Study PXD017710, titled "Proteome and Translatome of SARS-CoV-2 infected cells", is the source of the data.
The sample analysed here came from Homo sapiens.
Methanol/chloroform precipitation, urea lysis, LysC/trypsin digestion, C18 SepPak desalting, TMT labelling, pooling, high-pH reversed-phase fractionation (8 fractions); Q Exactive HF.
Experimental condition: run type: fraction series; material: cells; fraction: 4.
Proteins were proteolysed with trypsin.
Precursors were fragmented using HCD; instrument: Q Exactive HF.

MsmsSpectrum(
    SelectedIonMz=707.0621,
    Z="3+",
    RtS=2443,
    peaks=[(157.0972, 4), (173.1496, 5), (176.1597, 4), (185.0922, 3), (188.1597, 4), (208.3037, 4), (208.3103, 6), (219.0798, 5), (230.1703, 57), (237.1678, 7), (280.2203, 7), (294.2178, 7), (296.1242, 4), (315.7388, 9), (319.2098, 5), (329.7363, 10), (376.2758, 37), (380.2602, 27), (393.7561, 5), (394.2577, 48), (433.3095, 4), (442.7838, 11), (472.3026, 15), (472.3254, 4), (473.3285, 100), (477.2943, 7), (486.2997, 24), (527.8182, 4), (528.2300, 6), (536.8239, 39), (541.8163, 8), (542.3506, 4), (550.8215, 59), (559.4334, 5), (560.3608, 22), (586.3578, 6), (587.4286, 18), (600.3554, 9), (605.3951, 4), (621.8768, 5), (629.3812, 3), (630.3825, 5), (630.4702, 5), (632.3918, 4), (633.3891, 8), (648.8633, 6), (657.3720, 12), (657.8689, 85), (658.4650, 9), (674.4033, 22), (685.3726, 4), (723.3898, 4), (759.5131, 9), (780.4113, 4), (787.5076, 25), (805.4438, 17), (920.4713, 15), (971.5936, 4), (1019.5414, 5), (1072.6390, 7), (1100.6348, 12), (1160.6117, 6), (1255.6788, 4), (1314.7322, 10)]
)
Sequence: (tmt)-K(tmt)AEPSEVDMNSPK(tmt)
Assignment confidence: almost certain
Mods: a TMT 6/10/11-plex tag on the N-terminus, a TMT 6/10/11-plex tag on K1 and a TMT 6/10/11-plex tag on K13
Formula: C83[13C]12H158N19[15N]3O29S
Backbone bonds with an ion: 12 of 12
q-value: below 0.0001
Taxon: Homo sapiens
Precursor neutral mass: 2118.164 Da
Matched peaks: [(157.0972, "int. PS-CO"), (185.0922, "int. PS"), (230.1703, "whole tag"), (237.1678, "y2(2+)"), (294.2178, "b1(2+)"), (329.7363, "b2(2+)"), (376.2758, "y1"), (394.2577, "b3(2+)"), (442.7838, "b4(2+)"), (473.3285, "y2"), (477.2943, "b5-H2O(2+)"), (486.2997, "b5(2+)"), (528.2300, "int. PSEVD"), (541.8163, "b6-H2O(2+)"), (542.3506, "y3-H2O"), (550.8215, "b6(2+)"), (559.4334, "a1"), (560.3608, "y3"), (587.4286, "b1"), (600.3554, "b7(2+)"), (630.4702, "a2"), (648.8633, "b8-H2O(2+)"), (657.3720, "y4-NH3"), (657.8689, "b8(2+)"), (658.4650, "b2"), (674.4033, "y4"), (723.3898, "b9(2+)"), (759.5131, "a3"), (780.4113, "b10(2+)"), (787.5076, "b3"), (805.4438, "y5"), (920.4713, "y6"), (971.5936, "b5"), (1019.5414, "y7"), (1072.6390, "a6"), (1100.6348, "b6"), (1314.7322, "b8")]